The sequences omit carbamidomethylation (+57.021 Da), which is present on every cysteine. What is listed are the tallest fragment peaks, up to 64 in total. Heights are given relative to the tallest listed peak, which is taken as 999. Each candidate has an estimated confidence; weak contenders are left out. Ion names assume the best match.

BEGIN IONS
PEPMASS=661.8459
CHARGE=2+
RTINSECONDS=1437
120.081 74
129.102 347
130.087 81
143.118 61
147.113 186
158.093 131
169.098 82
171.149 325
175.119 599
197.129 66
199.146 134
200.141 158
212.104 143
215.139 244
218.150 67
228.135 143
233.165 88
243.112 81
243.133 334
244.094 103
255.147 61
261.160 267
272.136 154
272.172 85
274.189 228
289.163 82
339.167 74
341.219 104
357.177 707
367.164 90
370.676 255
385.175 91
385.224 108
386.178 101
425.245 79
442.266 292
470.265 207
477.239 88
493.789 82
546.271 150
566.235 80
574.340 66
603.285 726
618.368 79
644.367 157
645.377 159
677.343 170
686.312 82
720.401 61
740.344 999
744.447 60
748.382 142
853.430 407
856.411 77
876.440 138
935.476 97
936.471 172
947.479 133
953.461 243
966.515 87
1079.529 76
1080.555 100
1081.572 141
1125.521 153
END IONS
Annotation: 175.119 y(1); 603.285 y(6); 740.344 y(7); 370.676 y(7)^2+; 853.430 y(8); 966.515 y(9); 1080.555 y(10); 243.133 b(2); 357.177 b(3); 470.265 b(4); 720.401 b(6); 158.093 y(1)-NH3; 339.167 b(3)-H2O; 215.139 a(2); 442.266 a(4); 200.141 internal-NL-CO; 228.135 internal-NL; 244.094 internal-EN; 341.219 internal-NLI
Best match: IENLIHGGGQER 99%
Modified residues: none
Molecular formula: C55H91N19O19
Theoretical neutral mass: 1321.6739 Da
Error: +2.6 ppm
Share of listed intensity explained: 50%
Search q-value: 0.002
Measured neutral mass: 1321.677 Da

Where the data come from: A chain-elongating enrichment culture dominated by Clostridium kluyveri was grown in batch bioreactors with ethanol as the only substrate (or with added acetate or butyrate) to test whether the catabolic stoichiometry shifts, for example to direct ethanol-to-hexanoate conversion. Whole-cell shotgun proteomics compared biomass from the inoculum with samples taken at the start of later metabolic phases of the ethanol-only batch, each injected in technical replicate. Cleavage enzyme: trypsin. Fragmentation by HCD; spectra measured on Q Exactive.